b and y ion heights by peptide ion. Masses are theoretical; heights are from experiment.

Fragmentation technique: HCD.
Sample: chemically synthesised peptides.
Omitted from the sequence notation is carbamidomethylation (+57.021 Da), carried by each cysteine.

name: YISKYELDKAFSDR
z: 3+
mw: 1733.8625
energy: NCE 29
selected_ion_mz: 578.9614
moz: [175.119,277.155,362.193,364.187,377.178,419.706,476.248,524.246,540.770,570.800,595.283,606.319,622.301,686.349,723.378,729.865,780.883,784.388,786.407,838.405,897.472,951.489,1012.499,1080.532,1243.595]
abundance: [10,12,9,2,6,3,3,18,2,1,26,4,19,10,6,100,1,2,11,5,1,4,3,3,4]
ann: ["y(1)","b(2)","y(6)^2","b(3)","y(3)","y(7)^2","y(8)^2","y(4)","y(9)^2","b(9)^2","y(5)","b(10)^2","y(10)^2","y(11)^2","y(6)","y(12)^2","b(13)^2","b(6)","y(13)^2","y(7)","b(7)","y(8)","b(8)","y(9)","y(10)"]

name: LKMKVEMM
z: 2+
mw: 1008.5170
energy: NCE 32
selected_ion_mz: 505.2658
moz: [150.058,242.186,281.099,365.220,373.227,410.141,430.740,448.724,501.322,509.210,600.390,637.305,729.433,768.345,860.473,896.440]
abundance: [81,28,36,8,12,6,8,51,6,4,4,24,25,100,18,32]
ann: ["y(1)","b(2)","y(2)","b(6)^2","b(3)","y(3)","b(7)^2","y(7)^2","b(4)","y(4)","b(5)","y(5)","b(6)","y(6)","b(7)","y(7)"]

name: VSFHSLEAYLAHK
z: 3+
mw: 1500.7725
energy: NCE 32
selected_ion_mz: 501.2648
moz: [147.113,187.108,234.650,284.172,316.182,351.700,355.209,400.701,436.219,468.293,471.235,516.280,517.751,558.267,574.293,584.809,631.356,658.343,671.351,701.859,800.394,831.436,871.431,944.520,1031.552,1034.494,1168.611,1218.615]
abundance: [16,21,7,56,18,14,65,7,7,71,7,6,2,7,3,68,58,30,10,100,28,30,44,17,46,14,5,3]
ann: ["y(1)","b(2)","y(4)^2","y(2)","y(5)^2","y(6)^2","y(3)","b(7)^2","b(8)^2","y(4)","b(4)","y(9)^2","b(9)^2","b(5)","b(10)^2","y(10)^2","y(5)","y(11)^2","b(6)","y(12)^2","b(7)","y(7)","b(8)","y(8)","y(9)","b(9)","y(10)","b(11)"]

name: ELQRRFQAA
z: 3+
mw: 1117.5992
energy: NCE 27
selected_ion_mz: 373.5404
moz: [161.092,342.201,374.714,438.744,479.764,495.286,515.283]
abundance: [19,3,3,38,100,28,31]
ann: ["y(2)","b(5)^2","y(6)^2","y(7)^2","b(7)^2","y(8)^2","b(8)^2"]

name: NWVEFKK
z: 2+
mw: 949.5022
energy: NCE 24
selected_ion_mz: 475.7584
moz: [147.113,275.208,301.130,400.198,418.737,422.276,529.241,551.319,650.387,676.309,804.404,836.466]
abundance: [12,4,38,12,28,11,5,33,100,2,2,10]
ann: ["y(1)","y(2)","b(2)","b(3)","y(6)^2","y(3)","b(4)","y(4)","y(5)","b(5)","b(6)","y(6)"]

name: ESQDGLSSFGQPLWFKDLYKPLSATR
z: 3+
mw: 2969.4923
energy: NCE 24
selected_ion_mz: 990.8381
moz: [175.119,217.082,276.167,345.140,386.737,434.236,460.167,468.269,517.189,524.811,582.325,630.273,644.373,646.372,717.305,719.906,772.468,804.337,812.946,869.488,918.014,935.531,951.405,982.044,1008.427,1010.554,1018.492,1048.615,1084.089,1100.023,1127.605,1136.485,1163.642,1171.121,1227.663,1256.173,1291.737,1313.687,1377.716,1438.805,1835.021]
abundance: [3,3,1,6,4,3,10,1,7,8,4,22,31,7,8,17,10,4,15,1,75,8,4,10,3,54,1,6,35,1,43,7,7,100,14,25,3,21,3,1,1]
ann: ["y(1)","b(2)","y(2)","b(3)","y(7)^2","y(4)","b(4)","y(8)^2","b(5)","y(9)^2","y(10)^2","b(6)","y(6)","y(11)^2","b(7)","y(12)^2","y(7)","b(8)","y(13)^2","y(14)^2","y(15)^2","y(8)","b(9)","y(16)^2","b(10)","y(17)^2","b(18)^2","y(9)","y(18)^2","b(19)^2","y(19)^2","b(11)","y(10)","y(20)^2","y(21)^2","y(22)^2","y(11)","y(23)^2","y(24)^2","y(12)","y(15)"]

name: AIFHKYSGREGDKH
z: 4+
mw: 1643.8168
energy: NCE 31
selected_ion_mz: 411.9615
moz: [156.077,185.128,284.172,392.863,399.696,438.550,443.212,456.220,487.573,524.744,525.267,588.791,657.321,885.417,1048.481]
abundance: [100,8,11,1,1,38,7,2,48,19,16,38,8,3,3]
ann: ["y(1)","b(2)","y(2)","y(10)^3","y(7)^2","y(11)^3","y(8)^2","y(4)","y(12)^3","y(9)^2","y(13)^3","y(10)^2","y(11)^2","y(8)","y(9)"]

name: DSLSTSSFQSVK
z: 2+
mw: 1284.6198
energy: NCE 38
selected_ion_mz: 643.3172
moz: [147.113,203.066,246.181,316.150,333.213,403.182,461.272,608.340,695.372,782.404,883.452,970.484]
abundance: [65,100,21,7,84,6,27,33,42,62,60,86]
ann: ["y(1)","b(2)","y(2)","b(3)","y(3)","b(4)","y(4)","y(5)","y(6)","y(7)","y(8)","y(9)"]

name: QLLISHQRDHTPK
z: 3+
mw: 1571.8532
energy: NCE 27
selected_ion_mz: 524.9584
moz: [147.113,242.150,244.166,355.234,441.233,482.272,509.762,553.279,609.821,666.363,713.881,722.905]
abundance: [3,13,34,8,4,14,10,61,41,100,7,10]
ann: ["y(1)","b(2)","y(2)","b(3)","y(7)^2","y(4)","y(8)^2","y(9)^2","y(10)^2","y(11)^2","b(12)^2","y(12)^2"]

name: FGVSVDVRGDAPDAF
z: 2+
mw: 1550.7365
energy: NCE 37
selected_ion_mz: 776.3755
moz: [166.086,205.097,237.123,304.166,391.198,449.203,520.240,848.390,860.462,917.484,947.458,1032.511,1062.485,1103.548,1161.553,1248.585,1315.628,1347.654,1386.665,1404.675]
abundance: [57,100,19,17,15,29,5,13,5,4,75,88,57,31,20,63,34,5,4,9]
ann: ["y(1)","b(2)","y(2)","b(3)","b(4)","y(4)","y(5)","y(8)","b(8)","b(9)","y(9)","b(10)","y(10)","b(11)","y(11)","y(12)","b(13)","y(13)","b(14)","y(14)"]

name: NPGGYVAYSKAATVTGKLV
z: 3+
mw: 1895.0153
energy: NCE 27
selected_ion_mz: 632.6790
moz: [118.086,212.103,231.170,269.124,308.705,326.146,359.229,359.265,416.287,489.209,494.314,517.334,537.830,554.775,590.293,616.403,619.361,640.817,654.880,659.315,704.414,717.451,740.875,769.386,785.946,788.488,814.456,822.378,833.433,842.967,859.525,891.493,909.410,987.620,1074.652,1308.752]
abundance: [11,67,49,9,4,9,4,7,24,13,7,53,13,9,7,29,40,7,100,11,69,33,7,7,18,29,53,9,9,89,20,9,7,4,4,2]
ann: ["y(1)","b(2)","y(2)","b(3)","y(6)^2","b(4)","y(7)^2","y(3)","y(4)","b(5)","y(10)^2","y(5)","y(11)^2","b(11)^2","b(12)^2","y(6)","y(12)^2","b(13)^2","y(13)^2","b(7)","y(14)^2","y(7)","b(15)^2","b(16)^2","y(15)^2","y(8)","y(16)^2","b(8)","b(17)^2","y(17)^2","y(9)","y(18)^2","b(9)","y(10)","y(11)","y(13)"]

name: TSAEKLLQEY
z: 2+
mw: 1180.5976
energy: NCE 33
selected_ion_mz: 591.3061
moz: [182.081,189.087,260.124,311.124,372.219,389.167,436.248,439.182,500.769,517.262,552.266,630.346,743.430,793.445,871.488,922.488,993.525,1000.531,1080.557]
abundance: [100,60,6,11,1,17,3,11,3,12,4,39,32,15,24,14,32,10,6]
ann: ["y(1)","b(2)","b(3)","y(2)","b(7)^2","b(4)","b(8)^2","y(3)","b(9)^2","b(5)","y(4)","b(6)","b(7)","y(6)","b(8)","y(7)","y(8)","b(9)","y(9)"]